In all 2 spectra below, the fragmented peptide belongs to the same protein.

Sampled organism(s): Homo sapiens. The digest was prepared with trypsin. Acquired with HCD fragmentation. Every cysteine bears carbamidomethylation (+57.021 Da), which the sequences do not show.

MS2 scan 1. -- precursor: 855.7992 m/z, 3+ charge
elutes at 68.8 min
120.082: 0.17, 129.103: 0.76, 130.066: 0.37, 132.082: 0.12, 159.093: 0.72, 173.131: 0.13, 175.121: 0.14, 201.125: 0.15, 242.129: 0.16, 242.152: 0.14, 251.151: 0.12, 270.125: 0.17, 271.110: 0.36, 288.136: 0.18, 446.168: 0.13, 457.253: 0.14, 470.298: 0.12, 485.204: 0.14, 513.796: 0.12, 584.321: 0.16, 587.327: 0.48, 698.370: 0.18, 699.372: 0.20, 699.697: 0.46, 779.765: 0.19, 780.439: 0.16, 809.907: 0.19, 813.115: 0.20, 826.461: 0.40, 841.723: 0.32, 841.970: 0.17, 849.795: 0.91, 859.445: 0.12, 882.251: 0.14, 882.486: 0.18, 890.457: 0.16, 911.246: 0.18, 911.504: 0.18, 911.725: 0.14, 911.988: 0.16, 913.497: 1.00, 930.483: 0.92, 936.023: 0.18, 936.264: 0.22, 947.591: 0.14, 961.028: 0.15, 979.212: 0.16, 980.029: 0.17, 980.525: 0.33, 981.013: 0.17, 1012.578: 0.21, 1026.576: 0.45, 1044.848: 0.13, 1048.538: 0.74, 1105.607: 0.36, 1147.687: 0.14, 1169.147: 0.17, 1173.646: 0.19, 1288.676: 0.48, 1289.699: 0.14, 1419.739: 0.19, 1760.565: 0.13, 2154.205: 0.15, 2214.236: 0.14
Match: EVKIHVAAVAQMDFISKNFVYR (99%)
Peaks accounted for: 913.497 y7, 930.483 y16++, 849.795 p-H2O+++, 1048.538 y18++, 587.327 y9++, 1288.676 y10, 1026.576 y8, 826.461 y6, 1105.607 b20-H2O++, 980.525 y17++ isotope, 779.765 y20+++, 1173.646 y9, 809.907 y13++, 1419.739 y11, 698.370 y5, 120.082 immonium F, 1169.147 y20++, 980.029 y17++, 584.321 y4, 201.125 a2, 175.121 y1, 947.591 b9, 457.253 y7++, 242.152 internal VAA, 859.445 y14++, 470.298 b4, 251.151 internal IH, 513.796 y8++

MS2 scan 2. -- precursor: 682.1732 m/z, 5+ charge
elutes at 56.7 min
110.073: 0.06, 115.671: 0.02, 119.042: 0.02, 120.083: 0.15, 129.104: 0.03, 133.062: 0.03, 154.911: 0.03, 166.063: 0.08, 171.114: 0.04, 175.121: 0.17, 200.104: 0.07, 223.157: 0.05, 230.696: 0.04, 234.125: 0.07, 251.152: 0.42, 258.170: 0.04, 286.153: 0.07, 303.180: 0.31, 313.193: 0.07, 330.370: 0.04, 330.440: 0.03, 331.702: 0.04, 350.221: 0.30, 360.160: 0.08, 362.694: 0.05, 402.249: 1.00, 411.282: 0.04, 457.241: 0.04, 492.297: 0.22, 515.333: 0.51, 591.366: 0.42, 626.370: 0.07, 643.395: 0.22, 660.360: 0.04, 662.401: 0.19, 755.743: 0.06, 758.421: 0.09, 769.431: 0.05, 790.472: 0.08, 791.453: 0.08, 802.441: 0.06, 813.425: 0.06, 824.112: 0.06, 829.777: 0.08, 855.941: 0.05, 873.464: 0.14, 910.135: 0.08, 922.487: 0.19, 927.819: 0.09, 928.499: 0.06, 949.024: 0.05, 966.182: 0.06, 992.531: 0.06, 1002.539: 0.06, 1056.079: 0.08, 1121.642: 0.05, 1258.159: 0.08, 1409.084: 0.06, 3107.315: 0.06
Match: IHVAAVAQMDFISKNFVYRTLPFDQLVQR (99%)
Peaks accounted for: 402.249 y3, 515.333 y4, 251.152 b2, 591.366 b6, 303.180 y2, 350.221 b3, 643.395 y5, 492.297 b5, 662.401 b7, 175.121 y1, 120.083 immonium F, 758.421 y6, 1056.079 y17++, 360.160 internal PFD, 790.472 b8, 286.153 y2-NH3, 626.370 y5-NH3, 200.104 internal AQ, 1002.539 y8, 802.441 b21+++, 813.425 b15++, 110.073 immonium H, 223.157 a2, 258.170 y4++, 331.702 b7++, 171.114 internal VA

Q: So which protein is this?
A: tRNA wybutosine-synthesizing protein 5 (TYW5, A2RUC4).

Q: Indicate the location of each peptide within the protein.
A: EVKIHVAAVAQMDFISKNFVYR (57-78), IHVAAVAQMDFISKNFVYRTLPFDQLVQR (60-88).

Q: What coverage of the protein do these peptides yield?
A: Covered: 32 of 315 residues = 10%.